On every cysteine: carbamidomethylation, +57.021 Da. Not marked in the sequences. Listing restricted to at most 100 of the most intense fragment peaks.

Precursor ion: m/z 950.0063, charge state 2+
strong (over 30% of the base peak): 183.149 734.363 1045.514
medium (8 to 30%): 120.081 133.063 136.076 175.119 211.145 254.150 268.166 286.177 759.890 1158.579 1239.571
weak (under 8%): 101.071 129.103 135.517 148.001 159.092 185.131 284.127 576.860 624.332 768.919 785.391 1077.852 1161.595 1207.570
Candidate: VSVLGDGLLPVDPFEWR [fairly confident, 90%]
Elemental formula: C89H135N21O25
Calculated mass: 1897.9938 Da
Explained intensity: 67%
Protein's organism: Trypanosoma brucei
Observed mass: 1897.998 Da
Peak annotations:
175.119	y1
734.363	y5
1045.514	y8
286.177	b3
268.166	b3-H2O
183.149	internal-LP-CO
211.145	internal-LP
120.081	Imm-F
159.092	Imm-W

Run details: The sample derives from Trypanosoma brucei. Conditions of this sample: material: cells; time: bloodstream form. Enzyme used for proteolysis: trypsin. Instrument | Q Exactive. The software merged each recognised isotope cluster into one peak at charge 1.